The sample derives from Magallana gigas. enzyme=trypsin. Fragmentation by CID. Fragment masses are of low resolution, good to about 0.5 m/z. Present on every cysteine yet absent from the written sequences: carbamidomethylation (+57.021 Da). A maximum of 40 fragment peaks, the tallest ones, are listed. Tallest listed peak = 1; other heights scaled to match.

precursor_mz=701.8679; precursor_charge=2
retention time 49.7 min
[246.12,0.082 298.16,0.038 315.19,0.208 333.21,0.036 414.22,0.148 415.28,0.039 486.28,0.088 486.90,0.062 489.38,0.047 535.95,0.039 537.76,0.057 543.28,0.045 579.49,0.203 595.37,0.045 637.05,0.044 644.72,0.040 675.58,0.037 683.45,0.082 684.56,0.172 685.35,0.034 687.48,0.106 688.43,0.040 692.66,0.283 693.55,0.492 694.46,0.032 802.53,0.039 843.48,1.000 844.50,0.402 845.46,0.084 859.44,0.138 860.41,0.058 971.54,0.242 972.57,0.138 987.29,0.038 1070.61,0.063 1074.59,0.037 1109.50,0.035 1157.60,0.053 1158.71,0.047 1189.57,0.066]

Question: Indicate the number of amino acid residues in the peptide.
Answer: 13 residues long.

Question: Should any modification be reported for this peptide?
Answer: None to report.

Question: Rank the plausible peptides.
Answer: NMSVKPANLMAAR
ID confidence: confident, 99%

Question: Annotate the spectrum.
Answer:
* 843.48 = y(8)
* 844.50 = y(8) M+1
* 692.66 = precursor-H2O^2+
* 971.54 = y(9)
* 315.19 = b(3)-H2O
* 579.49 = y(11)^2+ or b(11)^2+
* 414.22 = b(4)-H2O
* 972.57 = y(9) M+1
* 486.28 = y(9)^2+
* 246.12 = b(2) or y(2)
* 1070.61 = y(10)
* 535.95 = y(10)^2+
* 333.21 = b(3)

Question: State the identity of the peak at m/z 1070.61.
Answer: At m/z 1070.61 the ion is y(10), which denotes the last 10 residues (VKPANLMAAR), charge 1+.